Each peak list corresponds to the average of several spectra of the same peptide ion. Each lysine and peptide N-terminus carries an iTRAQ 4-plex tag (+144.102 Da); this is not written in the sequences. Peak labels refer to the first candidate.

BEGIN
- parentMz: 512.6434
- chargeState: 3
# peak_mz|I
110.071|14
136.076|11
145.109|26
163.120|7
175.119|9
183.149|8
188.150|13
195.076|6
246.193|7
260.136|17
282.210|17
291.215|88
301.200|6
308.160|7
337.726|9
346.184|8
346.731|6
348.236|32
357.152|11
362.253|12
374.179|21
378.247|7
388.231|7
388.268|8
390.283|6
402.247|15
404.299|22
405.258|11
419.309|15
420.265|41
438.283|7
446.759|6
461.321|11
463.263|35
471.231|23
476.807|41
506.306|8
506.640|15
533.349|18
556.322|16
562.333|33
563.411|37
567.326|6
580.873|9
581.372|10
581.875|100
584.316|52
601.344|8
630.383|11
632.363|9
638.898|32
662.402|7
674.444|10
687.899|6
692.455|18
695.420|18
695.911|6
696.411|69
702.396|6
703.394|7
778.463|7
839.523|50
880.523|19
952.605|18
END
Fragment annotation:
mz,ion
291.22,y1 +K
563.41,y2 +K
282.21,y2²⁺
692.46,y3 +E
346.73,y3²⁺
839.52,y4 +F
420.27,y4²⁺
952.61,y5 +I
476.81,y5²⁺
533.35,y6²⁺ +L
581.88,y7²⁺ +P
638.90,y8²⁺ +N
260.14,b1 +D
374.18,b2 +N
471.23,b3 +P
584.32,b4 +L
674.44,y3-H2O
337.73,y3-H2O²⁺
630.38,y8-NH3²⁺
357.15,b2-NH3
346.18,a2
556.32,a4
506.64,precursor-H2O³⁺
402.25,EK internal
662.40,IFEK internal
145.11,cleaved tag
Ranked matches:
* DNPLIFEKK | near certain
Share of listed intensity explained: 59%

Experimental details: Origin (species): Plasmodium falciparum. Precursor fragmentation: HCD.